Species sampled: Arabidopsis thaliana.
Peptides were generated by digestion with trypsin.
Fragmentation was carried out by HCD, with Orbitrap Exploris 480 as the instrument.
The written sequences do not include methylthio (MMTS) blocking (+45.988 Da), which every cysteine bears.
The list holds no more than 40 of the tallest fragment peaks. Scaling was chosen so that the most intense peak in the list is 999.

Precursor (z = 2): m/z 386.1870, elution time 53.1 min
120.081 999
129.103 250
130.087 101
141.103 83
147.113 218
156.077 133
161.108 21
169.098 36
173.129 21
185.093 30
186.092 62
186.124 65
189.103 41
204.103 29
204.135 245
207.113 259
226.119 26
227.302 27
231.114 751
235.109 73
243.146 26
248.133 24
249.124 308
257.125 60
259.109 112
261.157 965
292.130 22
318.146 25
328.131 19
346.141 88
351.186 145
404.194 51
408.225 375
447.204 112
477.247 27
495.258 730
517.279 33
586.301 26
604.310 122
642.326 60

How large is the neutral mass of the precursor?
770.359 Da; that is (m/z − 1.00728) times 2.

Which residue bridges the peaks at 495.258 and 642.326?
Taking the difference yields 147.068, in agreement with phenylalanine (F), residue mass 147.068.

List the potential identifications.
{"EFSFGGK": 0.99}

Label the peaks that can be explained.
ion	m/z
immonium F	120.081
y3	261.157
y5	495.258
y4	408.225
a2	249.124
int. FS-CO	207.113
y1-H2O	129.103
y2	204.135
y1	147.113
b2-H2O	259.109
y1-NH3	130.087
b3-H2O	346.141
int. FS	235.109
y2-H2O	186.124
y6	642.326
y5-H2O	477.247
y3-H2O	243.146
y5++	248.133
int. SFG	292.130

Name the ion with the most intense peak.
m/z 120.081 is assigned as immonium F, that is, the immonium ion of phenylalanine.

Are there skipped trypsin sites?
Zero.